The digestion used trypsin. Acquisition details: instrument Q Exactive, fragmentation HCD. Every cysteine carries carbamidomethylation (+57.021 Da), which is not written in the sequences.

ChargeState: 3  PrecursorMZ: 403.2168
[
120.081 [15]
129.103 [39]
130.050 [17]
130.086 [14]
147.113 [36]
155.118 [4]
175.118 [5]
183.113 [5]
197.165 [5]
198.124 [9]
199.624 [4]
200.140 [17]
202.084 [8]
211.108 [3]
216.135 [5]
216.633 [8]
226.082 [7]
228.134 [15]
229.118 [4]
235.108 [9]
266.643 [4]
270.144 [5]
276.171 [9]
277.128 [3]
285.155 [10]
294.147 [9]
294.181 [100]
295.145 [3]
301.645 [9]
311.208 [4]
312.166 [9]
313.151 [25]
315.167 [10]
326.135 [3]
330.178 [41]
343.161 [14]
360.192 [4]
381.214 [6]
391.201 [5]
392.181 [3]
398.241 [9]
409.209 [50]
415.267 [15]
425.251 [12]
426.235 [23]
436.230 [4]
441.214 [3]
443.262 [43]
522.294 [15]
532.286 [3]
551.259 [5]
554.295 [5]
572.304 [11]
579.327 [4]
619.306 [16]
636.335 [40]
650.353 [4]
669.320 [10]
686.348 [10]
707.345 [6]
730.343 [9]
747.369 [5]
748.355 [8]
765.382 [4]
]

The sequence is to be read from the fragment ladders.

The 3+ precursor ion, m/z 403.2168, has neutral mass 1206.629 Da.

y ions in order from the C-terminus, measured from water plus a proton (19.018):
y1 147.113: +128.095 = K
y2 294.181: +147.068 = F
y3 409.209: +115.028 = D
y4 522.294: +113.085 = L/I
y5 636.335: +114.041 = N
y6 765.382: +129.047 = E
Difference between MH+ and the last y ion: 442.25 = a gap, left open

The b series is read from the N-terminus and starts from a proton (1.007):
b2 216.135: +215.128 = a gap that could be K + S
b3 330.178: +114.043 = N
b4 443.262: +113.084 = L/I
b5 572.304: +129.042 = E
b6 686.348: +114.044 = N

Partial sequence: [215.128]NLENLDFK. Mass does not tell L from I, so L stands for either.

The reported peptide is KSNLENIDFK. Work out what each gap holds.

215.128 = KS (calculated 215.127)
Calculated mass 1206.624 Da; observed 1206.629 Da.

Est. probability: 0.99
Assigned peaks: y2 at 294.181, y3 at 409.209, b4 at 443.262, b3 at 330.178, y5 at 636.335, y1-18 at 129.103, y1 at 147.113, b3-17 at 313.151, b4-17 at 426.235, int NL-28 at 200.140, y5-17 at 619.306, imm. F at 120.081, y4 at 522.294, int NL at 228.134, a4 at 415.267, int NID at 343.161, y1-17 at 130.086, b4-18 at 425.251, b5 at 572.304, b6-17 at 669.320, int SNL at 315.167, b6 at 686.348, b3-18 at 312.166, y2-18 at 276.171, b2-18 at 198.124, int SN at 202.084, y6-17 at 748.355, y3-18 at 391.201, b2 at 216.135, y6-18 at 747.369, b5-18 at 554.295, int ID at 229.118, y6 at 765.382, y3-17 at 392.181